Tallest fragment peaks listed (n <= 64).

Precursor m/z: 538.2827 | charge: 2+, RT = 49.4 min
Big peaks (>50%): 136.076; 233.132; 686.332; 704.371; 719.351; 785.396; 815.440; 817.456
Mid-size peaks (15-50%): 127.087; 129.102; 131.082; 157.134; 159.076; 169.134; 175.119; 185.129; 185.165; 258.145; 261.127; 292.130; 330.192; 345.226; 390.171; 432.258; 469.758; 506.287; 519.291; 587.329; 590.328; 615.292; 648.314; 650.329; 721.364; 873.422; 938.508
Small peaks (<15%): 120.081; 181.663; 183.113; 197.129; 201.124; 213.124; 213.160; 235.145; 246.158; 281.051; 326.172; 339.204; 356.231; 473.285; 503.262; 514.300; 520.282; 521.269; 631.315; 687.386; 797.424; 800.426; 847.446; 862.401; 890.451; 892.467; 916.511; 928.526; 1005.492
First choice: M(+15.99)LEVNQGLR - 99%
Theoretical neutral mass: 1074.5492 Da | Mass error: +1.5 ppm | Cleavages seen: 7 of 8 | Protein match: ESX-5 secretion system protein EccA5 (eccA5, P9WPI1) | Residues: 469-477 | Organism: Mycobacterium tuberculosis | Measured neutral mass: 1074.551 Da
Annotated peaks: y1 = 175.119, b2-CH4SO = 197.129, a2 = 233.132, b2 = 261.127, b3-CH4SO = 326.172, y3 = 345.226, b3 = 390.171, y4 = 473.285, prec-CH4SO++ = 506.287, y5 = 587.329, y7-H2O = 797.424, y7 = 815.440, y8 = 928.526
Likely interfering peptide: SAVLNASSVAR (2+, m/z 537.80): b2 = 159.076, y2 = 246.158, b3 = 258.145, y4 = 432.258, y5 = 519.291, y6 = 590.328, y7 = 704.371, y8 = 817.456

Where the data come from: The sample was prepared from Mycobacterium tuberculosis H37Rv. Enzyme used for proteolysis: trypsin. The mass spectrometer was Orbitrap Eclipse.